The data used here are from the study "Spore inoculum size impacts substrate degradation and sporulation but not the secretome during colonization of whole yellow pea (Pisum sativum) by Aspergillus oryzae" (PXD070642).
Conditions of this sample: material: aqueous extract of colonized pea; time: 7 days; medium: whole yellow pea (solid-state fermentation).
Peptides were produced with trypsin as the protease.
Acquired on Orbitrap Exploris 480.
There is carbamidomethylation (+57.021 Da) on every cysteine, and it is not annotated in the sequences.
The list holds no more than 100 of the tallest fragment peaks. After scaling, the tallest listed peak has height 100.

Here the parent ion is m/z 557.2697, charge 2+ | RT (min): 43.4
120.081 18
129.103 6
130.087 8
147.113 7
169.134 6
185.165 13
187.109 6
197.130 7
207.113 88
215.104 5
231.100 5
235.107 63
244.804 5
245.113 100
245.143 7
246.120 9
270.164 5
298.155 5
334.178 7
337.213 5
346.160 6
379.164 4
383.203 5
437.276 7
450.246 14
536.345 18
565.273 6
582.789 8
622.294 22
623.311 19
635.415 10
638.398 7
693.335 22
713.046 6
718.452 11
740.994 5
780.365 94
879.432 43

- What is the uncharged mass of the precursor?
  The expression (m/z − 1.00728) × 2 evaluates to 1112.525 Da.

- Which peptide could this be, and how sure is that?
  {"SFVSAGDFQR": "near certain"}

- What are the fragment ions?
  - 120.081: imm. F
- 187.109: int. VS
- 207.113: a2
- 235.107: b2
- 334.178: b3
- 450.246: y3
- 565.273: y4
- 622.294: y5
- 693.335: y6
- 780.365: y7
- 879.432: y8

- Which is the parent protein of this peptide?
  Glucan 1,3-beta-glucosidase A (exgA, Q7Z9L3, Aspergillus oryzae), residues 83 to 92.

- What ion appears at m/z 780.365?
  The ion at m/z 780.365 is y7, corresponding to the last 7 residues (SAGDFQR), charge 1+.

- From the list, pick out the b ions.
  b2 and b3.